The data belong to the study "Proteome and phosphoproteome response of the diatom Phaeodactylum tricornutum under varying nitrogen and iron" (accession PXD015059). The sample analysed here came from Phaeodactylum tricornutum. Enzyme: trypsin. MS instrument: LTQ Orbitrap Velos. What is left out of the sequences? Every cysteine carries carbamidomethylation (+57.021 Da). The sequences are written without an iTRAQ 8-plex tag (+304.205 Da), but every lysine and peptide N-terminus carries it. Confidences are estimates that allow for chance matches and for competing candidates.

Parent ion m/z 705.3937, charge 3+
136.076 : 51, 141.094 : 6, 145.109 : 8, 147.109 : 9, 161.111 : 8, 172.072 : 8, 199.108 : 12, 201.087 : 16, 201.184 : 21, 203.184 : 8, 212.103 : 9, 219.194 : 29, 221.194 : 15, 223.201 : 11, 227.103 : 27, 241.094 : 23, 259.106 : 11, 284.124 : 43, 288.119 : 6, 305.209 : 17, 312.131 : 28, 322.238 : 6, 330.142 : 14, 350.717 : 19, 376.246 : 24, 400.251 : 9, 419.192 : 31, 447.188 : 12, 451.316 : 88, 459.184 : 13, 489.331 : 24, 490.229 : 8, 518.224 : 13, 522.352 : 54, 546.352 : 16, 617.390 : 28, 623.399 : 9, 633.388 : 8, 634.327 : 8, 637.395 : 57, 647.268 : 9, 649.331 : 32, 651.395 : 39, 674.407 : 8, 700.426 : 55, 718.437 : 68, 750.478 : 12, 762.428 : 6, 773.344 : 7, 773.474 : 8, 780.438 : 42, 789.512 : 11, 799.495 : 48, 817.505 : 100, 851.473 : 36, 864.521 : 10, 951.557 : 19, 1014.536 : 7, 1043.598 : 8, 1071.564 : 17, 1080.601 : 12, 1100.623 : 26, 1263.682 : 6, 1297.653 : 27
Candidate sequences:
- ALGATVPEGYAQ(deam)EAK (almost certain, 99%)
Theoretical neutral mass: 2113.1517 Da
Precursor mass error: +3.6 ppm
Cleavages seen: 13 of 14
From protein: Uncharacterized protein (PHATRDRAFT_34564, B7FV71)
Neutral mass: 2113.159 Da
Residues the ladder does not order: P7-E8
Peak labels: 136.076 = Y immonium, 199.108 = int(PE-CO), 201.087 = int(AQ(deam)), 227.103 = int(PE), 284.124 = int(PEG), 305.209 = intact tag, 376.246 = b1, 447.188 = int(PEGY), 451.316 = y1, 489.331 = b2, 518.224 = int(PEGYA), 522.352 = y2, 546.352 = b3, 617.390 = b4, 633.388 = y3-H2O, 647.268 = int(PEGYAQ(deam)), 649.331 = y9(2+), 651.395 = y3, 700.426 = b5-H2O, 718.437 = b5, 762.428 = y4-H2O, 780.438 = y4, 789.512 = a6, 799.495 = b6-H2O, 817.505 = b6, 851.473 = y5, 1014.536 = y6, 1043.598 = b8, 1071.564 = y7, 1100.623 = b9, 1263.682 = b10, 1297.653 = y9